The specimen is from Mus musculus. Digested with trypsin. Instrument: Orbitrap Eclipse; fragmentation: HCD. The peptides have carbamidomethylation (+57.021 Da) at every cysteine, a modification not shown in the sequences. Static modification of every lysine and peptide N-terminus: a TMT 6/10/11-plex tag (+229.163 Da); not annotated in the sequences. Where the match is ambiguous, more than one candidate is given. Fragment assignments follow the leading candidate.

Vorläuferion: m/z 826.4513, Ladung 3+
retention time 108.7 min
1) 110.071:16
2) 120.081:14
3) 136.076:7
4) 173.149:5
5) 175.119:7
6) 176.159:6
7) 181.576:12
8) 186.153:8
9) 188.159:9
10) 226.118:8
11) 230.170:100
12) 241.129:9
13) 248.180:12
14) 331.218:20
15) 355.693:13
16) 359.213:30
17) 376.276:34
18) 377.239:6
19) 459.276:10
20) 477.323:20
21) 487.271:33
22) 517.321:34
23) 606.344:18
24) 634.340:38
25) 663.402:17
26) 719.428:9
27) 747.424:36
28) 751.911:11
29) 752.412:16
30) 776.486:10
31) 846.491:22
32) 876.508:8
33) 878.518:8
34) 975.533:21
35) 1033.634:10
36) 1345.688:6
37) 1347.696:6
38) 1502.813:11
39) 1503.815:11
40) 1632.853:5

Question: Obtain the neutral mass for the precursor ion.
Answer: Mass (neutral) 2476.332 Da, computed as (m/z − 1.00728) × 3.

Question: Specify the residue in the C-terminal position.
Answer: That is lysine (K).

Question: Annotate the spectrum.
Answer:
y1 +K: 376.28
y2 +T: 477.32
y3 +W: 663.40
y4 +L: 776.49
y6 +TR: 1033.63
y6++: 517.32
y10: 1502.81
y10++: 751.91
b1 +E: 359.21
b2 +Q: 487.27
b3 +F: 634.34
b4 +L: 747.42
b5 +V: 846.49
b6 +E: 975.53
a1: 331.22
a2: 459.28
a3: 606.34
a4: 719.43
PQ internal: 226.12
immonium F: 120.08
intact tag: 230.17
y10++ M+1: 752.41
y10 M+1: 1503.82

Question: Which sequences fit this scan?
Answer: EQFLVEPQEDTRLWTK (99%)

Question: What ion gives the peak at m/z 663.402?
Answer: You are looking at y3 at m/z 663.402, which corresponds to the last 3 residues (WTK), charge 1+.

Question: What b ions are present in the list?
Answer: b1, b2, b3, b4, b5 and b6.